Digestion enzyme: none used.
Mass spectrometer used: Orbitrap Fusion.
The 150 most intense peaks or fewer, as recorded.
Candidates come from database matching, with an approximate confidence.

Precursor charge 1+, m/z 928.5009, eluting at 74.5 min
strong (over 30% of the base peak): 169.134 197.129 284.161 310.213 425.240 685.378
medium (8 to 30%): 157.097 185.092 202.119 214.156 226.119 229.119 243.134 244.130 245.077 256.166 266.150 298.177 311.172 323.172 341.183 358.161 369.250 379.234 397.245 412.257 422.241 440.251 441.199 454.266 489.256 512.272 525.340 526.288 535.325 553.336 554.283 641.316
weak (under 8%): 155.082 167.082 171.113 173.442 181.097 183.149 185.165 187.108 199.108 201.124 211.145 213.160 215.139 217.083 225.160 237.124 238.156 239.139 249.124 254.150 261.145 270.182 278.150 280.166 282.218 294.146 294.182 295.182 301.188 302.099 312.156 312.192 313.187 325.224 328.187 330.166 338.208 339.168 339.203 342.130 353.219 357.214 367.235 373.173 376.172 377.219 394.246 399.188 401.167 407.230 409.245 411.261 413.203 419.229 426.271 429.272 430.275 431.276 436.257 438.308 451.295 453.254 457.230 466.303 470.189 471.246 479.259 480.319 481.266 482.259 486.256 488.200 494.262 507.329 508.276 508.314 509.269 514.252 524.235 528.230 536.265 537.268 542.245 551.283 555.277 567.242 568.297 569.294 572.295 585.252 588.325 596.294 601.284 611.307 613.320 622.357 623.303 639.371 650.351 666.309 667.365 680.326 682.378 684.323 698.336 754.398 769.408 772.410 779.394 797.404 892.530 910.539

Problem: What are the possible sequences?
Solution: GVSPVIDEL
Confidence: 99%

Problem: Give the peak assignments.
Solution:
| m/z | ion |
|---|---|
| 261.145 | y2 |
| 376.172 | y3 |
| 489.256 | y4 |
| 588.325 | y5 |
| 685.378 | y6 |
| 772.410 | y7 |
| 157.097 | b2 |
| 244.130 | b3 |
| 341.183 | b4 |
| 440.251 | b5 |
| 553.336 | b6 |
| 797.404 | b8 |
| 243.134 | y2-H2O |
| 358.161 | y3-H2O |
| 471.246 | y4-H2O |
| 667.365 | y6-H2O |
| 754.398 | y7-H2O |
| 323.172 | b4-H2O |
| 422.241 | b5-H2O |
| 535.325 | b6-H2O |
| 650.351 | b7-H2O |
| 779.394 | b8-H2O |
| 313.187 | a4 |
| 412.257 | a5 |
| 525.340 | a6 |
| 769.408 | a8 |

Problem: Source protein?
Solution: Probable E3 ubiquitin-protein ligase HERC1 (HERC1, Q15751), residues 1455 to 1463.

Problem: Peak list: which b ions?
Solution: b2, b3, b4, b5, b6 and b8.

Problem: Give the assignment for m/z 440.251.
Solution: The peak at m/z 440.251 comes from b5, that is, the first 5 residues (GVSPV), charge 1+.

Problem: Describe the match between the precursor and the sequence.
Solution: Calc. m/z 928.4986, error +2.5 ppm.